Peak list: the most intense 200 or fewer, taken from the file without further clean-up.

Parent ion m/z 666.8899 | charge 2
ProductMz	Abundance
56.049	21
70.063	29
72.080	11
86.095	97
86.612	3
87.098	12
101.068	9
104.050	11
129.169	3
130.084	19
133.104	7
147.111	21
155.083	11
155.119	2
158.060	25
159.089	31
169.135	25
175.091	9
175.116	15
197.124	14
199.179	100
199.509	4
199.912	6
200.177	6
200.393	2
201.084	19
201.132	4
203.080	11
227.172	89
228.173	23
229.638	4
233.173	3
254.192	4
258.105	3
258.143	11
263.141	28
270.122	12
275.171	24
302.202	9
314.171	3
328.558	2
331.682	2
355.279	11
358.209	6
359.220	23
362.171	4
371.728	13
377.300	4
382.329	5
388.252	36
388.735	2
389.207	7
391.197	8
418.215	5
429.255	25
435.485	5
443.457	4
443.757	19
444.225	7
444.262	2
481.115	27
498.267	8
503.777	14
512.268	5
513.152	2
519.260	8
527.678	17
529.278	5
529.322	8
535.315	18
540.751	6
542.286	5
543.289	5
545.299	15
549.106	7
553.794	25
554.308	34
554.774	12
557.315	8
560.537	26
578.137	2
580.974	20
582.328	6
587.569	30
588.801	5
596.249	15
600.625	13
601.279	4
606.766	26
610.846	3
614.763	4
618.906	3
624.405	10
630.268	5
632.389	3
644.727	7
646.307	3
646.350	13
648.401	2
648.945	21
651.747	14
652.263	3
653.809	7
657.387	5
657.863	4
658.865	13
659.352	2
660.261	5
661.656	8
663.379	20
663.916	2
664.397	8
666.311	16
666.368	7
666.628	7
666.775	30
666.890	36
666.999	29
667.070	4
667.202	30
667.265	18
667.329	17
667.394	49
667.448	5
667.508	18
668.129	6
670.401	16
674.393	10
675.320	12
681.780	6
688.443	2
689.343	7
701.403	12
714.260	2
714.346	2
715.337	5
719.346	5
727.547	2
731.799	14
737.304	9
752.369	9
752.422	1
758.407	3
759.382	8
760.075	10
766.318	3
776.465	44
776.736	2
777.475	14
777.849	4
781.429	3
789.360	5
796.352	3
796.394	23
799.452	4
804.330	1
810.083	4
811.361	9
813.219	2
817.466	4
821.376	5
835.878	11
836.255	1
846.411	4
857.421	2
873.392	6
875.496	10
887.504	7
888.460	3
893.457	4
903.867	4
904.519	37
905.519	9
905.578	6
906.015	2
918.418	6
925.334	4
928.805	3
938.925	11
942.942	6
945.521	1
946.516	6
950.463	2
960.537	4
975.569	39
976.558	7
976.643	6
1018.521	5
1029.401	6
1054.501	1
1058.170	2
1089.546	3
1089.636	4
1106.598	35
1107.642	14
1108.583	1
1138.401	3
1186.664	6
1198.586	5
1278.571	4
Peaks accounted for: y1 +K (147.111), y2 +Q (275.171), y3 +L (388.252), y4 +F (535.315), y5 +Q (663.379), y6 +I (776.465), y6(2+) (388.735), y7 +Q (904.519), y8 +A (975.569), y9 +M (1106.598), y9(2+) (553.794), b2 +LI (227.172), b3 +M (358.209), b4 +A (429.255), b5 +Q (557.315), b6 +I (670.401), b8 +QF (945.521), b10 +LQ (1186.664), y1-NH3 (130.084), y2-NH3 (258.143), y5-NH3 (646.350), y7-NH3 (887.504), y9-NH3(2+) (545.299), b7-NH3 (781.429), a2 (199.179), precursor(2+) (666.890), int. IMAQ (444.225), imm(L/I) (86.095), imm(M) (104.050), imm(L/I) M+1 (87.098), b2 M+1 (228.173), y6 M+1 (777.475), y7 M+1 (905.519)
Candidate peptides: {"LIMAQIQFLQK": 0.99}
Chemical formula: C62H105N15O15S
Calculated mass: 1331.7635 Da
Mass error: +1.3 ppm
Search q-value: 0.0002
Protein match: Uncharacterized protein (L484_002458, W9S4C0)
Location: 160-170
Measured neutral mass: 1331.765 Da
Order not fixed by the main ion series: none

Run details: Material from Morus alba was analysed. Sample conditions: material: suspension culture cells; extract: total protein, phenol extraction, tryptic digest; time: 24 h. Digestion was done with trypsin. Which instrument and fragmentation? 6550 iFunnel Q-TOF LC/MS and CID.